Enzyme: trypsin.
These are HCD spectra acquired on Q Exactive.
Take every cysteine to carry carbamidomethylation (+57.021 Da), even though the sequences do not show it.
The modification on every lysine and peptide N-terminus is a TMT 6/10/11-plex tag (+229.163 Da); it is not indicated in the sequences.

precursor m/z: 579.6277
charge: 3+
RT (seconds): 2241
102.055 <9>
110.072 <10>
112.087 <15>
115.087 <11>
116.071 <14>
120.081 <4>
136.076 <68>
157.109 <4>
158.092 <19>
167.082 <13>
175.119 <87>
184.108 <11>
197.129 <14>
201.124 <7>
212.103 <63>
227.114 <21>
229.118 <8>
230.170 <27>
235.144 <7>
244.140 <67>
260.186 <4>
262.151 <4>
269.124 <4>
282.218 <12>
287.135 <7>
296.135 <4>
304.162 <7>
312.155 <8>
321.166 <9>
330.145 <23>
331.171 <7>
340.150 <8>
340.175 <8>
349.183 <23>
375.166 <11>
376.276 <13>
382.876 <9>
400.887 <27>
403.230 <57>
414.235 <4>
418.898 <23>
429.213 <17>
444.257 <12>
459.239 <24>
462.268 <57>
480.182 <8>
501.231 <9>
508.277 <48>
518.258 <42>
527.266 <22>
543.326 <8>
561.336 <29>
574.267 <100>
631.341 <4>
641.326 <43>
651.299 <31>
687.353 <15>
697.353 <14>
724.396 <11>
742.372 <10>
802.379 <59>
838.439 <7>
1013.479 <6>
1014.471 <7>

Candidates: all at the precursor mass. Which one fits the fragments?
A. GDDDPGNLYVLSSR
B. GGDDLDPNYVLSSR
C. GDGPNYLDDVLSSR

B

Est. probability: 0.99
Peak annotations: b4 = 574.267, y1 = 175.119, imm(Y) = 136.076, y2-H2O = 244.140, int(PN) = 212.103, b6 = 802.379, y4 = 462.268, y5 = 561.336, intact tag = 230.170, b3 = 459.239, y3 = 349.183, y1-NH3 = 158.092, imm(R-NH3) = 112.087, b5 = 687.353, y4-H2O = 444.257, int(PN-CO) = 184.108, y6 = 724.396, int(PNY) = 375.166, int(DL) = 229.118, y5-H2O = 543.326, y3-H2O = 331.171, y7 = 838.439, int(LS) = 201.124, b8 = 1013.479, y2 = 262.151, y1-H2O = 157.109